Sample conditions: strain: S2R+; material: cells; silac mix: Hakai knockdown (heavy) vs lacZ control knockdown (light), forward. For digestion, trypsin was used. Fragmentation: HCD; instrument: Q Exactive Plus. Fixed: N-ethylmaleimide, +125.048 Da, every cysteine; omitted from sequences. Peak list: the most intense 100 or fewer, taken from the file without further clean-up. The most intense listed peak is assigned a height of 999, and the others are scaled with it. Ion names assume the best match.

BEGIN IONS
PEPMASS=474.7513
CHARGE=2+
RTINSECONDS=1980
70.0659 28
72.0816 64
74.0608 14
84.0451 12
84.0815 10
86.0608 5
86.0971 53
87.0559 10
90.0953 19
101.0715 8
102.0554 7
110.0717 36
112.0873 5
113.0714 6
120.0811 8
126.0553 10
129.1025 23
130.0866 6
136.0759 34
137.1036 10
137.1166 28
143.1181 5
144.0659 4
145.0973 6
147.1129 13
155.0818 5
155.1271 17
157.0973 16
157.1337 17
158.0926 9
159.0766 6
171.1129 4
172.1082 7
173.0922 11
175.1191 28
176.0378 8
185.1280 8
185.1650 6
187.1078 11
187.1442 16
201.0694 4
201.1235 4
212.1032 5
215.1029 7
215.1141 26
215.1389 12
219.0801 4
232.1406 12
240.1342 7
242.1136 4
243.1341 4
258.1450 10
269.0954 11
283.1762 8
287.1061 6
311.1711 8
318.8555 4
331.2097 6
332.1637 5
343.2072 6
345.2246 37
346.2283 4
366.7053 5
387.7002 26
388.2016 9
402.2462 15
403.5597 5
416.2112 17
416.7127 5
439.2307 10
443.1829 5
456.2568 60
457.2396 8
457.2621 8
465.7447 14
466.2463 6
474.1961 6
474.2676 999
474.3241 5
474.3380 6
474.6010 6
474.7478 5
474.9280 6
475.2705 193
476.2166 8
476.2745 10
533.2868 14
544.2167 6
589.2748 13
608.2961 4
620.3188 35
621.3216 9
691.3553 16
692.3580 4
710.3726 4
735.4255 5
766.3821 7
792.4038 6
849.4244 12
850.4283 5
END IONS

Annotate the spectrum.
y1 +R 175.1191
y2 +G 232.1406
y3 +V 331.2097
y4 +A 402.2462
y5 +M 533.2868
y6 +S 620.3188
y7 +A 691.3553
y8 +T 792.4038
y9 +G 849.4244
b2 +VG 157.0973
b3 +T 258.1450
b5 +AS 416.2112
y1-NH3 158.0926
y2-NH3 215.1141
y8-H2O 2+ 387.7002
b3-H2O 240.1342
b4-H2O 311.1711
a2 129.1025
precursor-H2O 2+ 465.7447
precursor 2+ 474.7478
imm(V) 72.0816
imm(T) 74.0608
imm(R-NH3) 112.0873
y8-H2O 2+ isotope 388.2016
precursor-H2O 2+ isotope 466.2463
y6 isotope 621.3216
y7 isotope 692.3580
y9 isotope 850.4283

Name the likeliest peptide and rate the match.
1. VGTASMAVGR (confidence 99%)

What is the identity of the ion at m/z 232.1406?
m/z 232.1406 is labelled y2, which refers to the last 2 residues (GR), charge 1+.

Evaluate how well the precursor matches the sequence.
The calculated m/z is 474.7502, so the error is +2.3 ppm.

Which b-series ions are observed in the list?
b2, b3 and b5.